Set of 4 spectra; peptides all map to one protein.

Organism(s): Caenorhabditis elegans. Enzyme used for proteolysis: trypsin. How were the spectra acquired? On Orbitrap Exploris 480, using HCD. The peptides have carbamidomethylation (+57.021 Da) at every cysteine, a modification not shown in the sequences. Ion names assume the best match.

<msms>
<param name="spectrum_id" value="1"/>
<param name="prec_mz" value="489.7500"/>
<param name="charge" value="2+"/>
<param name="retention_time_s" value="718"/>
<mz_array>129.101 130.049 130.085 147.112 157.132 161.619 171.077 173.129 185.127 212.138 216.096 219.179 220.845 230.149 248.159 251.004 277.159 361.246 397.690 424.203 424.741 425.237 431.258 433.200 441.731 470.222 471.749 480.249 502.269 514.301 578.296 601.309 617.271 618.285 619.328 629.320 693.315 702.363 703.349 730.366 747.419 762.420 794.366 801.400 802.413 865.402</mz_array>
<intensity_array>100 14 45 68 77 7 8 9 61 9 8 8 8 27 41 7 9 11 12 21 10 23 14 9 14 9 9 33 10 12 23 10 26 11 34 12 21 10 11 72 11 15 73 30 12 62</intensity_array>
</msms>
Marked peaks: y1-18 129.10, y1-17 130.09, y1 147.11, a2 157.13, b2 185.13, y8^2+ 397.69, y9-18^2+ 424.20, y5 431.26, y9^2+ 433.20, y6 578.30, y7-64 629.32, y7 693.32, y8-64 730.37, y8 794.37, y9-64 801.40, y9 865.40
Match: IATDM[Oxidation]GGAVK [99%]

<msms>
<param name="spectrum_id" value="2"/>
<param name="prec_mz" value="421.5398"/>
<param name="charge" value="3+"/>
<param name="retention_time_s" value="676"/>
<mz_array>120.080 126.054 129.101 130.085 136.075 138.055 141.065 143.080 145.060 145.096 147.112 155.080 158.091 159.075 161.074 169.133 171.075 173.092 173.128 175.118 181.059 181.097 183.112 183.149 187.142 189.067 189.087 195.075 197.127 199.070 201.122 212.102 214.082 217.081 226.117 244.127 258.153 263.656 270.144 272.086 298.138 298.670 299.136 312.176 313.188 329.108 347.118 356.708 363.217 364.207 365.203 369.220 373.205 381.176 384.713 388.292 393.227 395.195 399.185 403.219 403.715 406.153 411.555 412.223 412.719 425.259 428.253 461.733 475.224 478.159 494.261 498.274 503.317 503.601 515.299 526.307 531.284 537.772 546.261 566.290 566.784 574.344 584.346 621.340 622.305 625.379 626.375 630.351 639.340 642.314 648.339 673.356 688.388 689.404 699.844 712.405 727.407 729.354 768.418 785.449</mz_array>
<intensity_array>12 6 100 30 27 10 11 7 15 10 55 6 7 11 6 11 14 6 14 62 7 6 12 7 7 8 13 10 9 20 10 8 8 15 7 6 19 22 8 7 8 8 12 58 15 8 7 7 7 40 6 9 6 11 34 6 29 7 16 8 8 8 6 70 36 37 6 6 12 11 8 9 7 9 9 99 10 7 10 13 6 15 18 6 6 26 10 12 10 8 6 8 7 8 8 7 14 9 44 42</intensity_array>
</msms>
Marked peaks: y1-18 129.10, y1-17 130.09, y1 147.11, a2 161.07, b2 189.07, y7-17^2+ 384.71, y3 388.29, y7^2+ 393.23, b5 478.16, y9^2+ 494.26, y4 503.32, y10^2+ 537.77, y11^2+ 566.29, y6 688.39, y7-17 768.42, y7 785.45
Match: MGSSDPNADKIK [99%]

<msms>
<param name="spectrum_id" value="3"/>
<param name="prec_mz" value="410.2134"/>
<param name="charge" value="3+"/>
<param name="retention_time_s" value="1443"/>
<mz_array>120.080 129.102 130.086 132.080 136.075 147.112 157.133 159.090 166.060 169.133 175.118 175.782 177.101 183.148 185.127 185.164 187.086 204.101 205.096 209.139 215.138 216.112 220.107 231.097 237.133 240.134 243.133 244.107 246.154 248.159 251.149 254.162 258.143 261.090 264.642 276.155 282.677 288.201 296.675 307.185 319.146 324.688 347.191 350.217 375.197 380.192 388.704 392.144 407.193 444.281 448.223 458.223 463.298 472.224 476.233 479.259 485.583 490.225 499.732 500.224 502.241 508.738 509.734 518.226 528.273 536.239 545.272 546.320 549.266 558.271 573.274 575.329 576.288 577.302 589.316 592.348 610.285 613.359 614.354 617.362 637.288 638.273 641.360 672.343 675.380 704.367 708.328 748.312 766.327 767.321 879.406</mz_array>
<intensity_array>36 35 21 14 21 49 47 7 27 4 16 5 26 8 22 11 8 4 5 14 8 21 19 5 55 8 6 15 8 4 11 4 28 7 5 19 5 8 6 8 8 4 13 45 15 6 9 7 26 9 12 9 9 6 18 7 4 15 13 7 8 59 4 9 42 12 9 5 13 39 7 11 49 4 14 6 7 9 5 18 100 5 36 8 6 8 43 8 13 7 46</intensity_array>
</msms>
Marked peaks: y1-18 129.10, y1-17 130.09, y1 147.11, a2 185.16, y3^2+ 204.10, y2-18 258.14, y2 276.16, b5^2+ 296.68, y5^2+ 319.15, b3 350.22, int(HLE) 380.19, y3 407.19, b4 463.30, int(VHLE) 479.26, y8-18^2+ 499.73, y8-17^2+ 500.22, y8^2+ 508.74, y4-18 518.23, y4 536.24, y9-18^2+ 549.27, y9^2+ 558.27, b5 592.35, y5 637.29, b6-18 675.38, y6-18 748.31, y6 766.33, y7 879.41
Match: IVHLETEMEK [99%]

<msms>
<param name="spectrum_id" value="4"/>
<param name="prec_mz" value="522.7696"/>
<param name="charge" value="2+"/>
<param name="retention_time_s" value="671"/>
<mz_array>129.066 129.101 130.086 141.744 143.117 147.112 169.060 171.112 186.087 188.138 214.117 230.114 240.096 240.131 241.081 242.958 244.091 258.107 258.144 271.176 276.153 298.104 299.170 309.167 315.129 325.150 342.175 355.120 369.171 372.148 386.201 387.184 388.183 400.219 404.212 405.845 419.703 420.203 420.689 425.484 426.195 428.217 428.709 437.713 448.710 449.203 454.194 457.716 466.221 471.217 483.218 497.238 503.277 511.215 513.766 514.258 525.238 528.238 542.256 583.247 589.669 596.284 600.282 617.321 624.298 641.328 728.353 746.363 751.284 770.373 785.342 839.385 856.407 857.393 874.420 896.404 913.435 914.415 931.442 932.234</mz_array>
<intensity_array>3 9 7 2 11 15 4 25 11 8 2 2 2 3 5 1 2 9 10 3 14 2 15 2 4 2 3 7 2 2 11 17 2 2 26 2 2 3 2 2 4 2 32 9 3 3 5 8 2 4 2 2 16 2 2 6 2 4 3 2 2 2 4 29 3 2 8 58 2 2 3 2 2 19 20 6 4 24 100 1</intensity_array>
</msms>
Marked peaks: y1-18 129.10, y1-17 130.09, a2 143.12, y1 147.11, b2 171.11, int(GQ) 186.09, int(NV) 214.12, int(QE-28) 230.11, int(QE-18) 240.10, int(EN) 244.09, int(QE) 258.11, y2-18 258.14, a3 271.18, y2 276.15, b3 299.17, y5^2+ 309.17, int(GQE) 315.13, int(NVQ) 342.18, int(QEN) 372.15, y3-18 386.20, y3-17 387.18, a4 400.22, y3 404.21, b4 428.22, y7-18^2+ 428.71, y7^2+ 437.71, y8-17^2+ 457.72, y8^2+ 466.22, int(QENV) 471.22, y4 503.28, p-18^2+ 513.77, p-17^2+ 514.26, b5 542.26, y5 617.32, b6-17 624.30, b6 641.33, y6-18 728.35, y6 746.36, y7-18 856.41, y7-17 857.39, y7 874.42, y8-18 913.44, y8-17 914.42, y8 931.44
Match: LGQENVQEK [99%]

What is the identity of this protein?
Spindle-defective protein 5 (spd-5, P91349).

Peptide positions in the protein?
LGQENVQEK (113-121), MGSSDPNADKIK (607-618), IVHLETEMEK (903-912), IATDMGGAVK (1184-1193).

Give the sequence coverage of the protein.
3% coverage, from 41 of 1198 residues.